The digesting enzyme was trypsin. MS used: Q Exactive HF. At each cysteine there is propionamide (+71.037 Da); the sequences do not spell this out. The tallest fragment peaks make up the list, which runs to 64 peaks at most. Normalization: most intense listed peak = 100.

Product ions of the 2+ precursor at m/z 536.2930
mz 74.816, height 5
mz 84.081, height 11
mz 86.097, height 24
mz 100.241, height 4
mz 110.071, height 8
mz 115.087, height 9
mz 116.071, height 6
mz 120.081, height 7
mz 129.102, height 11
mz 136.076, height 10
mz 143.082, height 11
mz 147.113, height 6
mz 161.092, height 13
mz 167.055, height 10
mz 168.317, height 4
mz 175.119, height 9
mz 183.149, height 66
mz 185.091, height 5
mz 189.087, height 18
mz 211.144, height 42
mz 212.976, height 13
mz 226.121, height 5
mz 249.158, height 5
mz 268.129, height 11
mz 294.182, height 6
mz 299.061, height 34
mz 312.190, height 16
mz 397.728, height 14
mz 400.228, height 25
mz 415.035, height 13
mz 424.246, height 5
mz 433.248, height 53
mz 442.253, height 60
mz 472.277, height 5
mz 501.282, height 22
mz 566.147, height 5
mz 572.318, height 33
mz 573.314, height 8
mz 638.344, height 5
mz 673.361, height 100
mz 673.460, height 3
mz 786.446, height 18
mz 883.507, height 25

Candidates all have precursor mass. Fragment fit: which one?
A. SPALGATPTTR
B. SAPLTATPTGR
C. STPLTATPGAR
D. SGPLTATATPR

C, that is, STPLTATPGAR. Matching b and y ions: 2 for A, 1 for B, 9 for C and 1 for D.

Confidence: 99%
Assignments: imm L/I at 86.097 | a2 at 161.092 | y1 at 175.119 | PL-CO internal at 183.149 | b2 at 189.087 | PL internal at 211.144 | b3-H2O at 268.129 | TPL-H2O internal at 294.182 | TPL internal at 312.190 | y4 at 400.228 | y9-H2O++ at 433.248 | y9++ at 442.253 | y5 at 501.282 | y6 at 572.318 | y7 at 673.361 | y8 at 786.446 | y9 at 883.507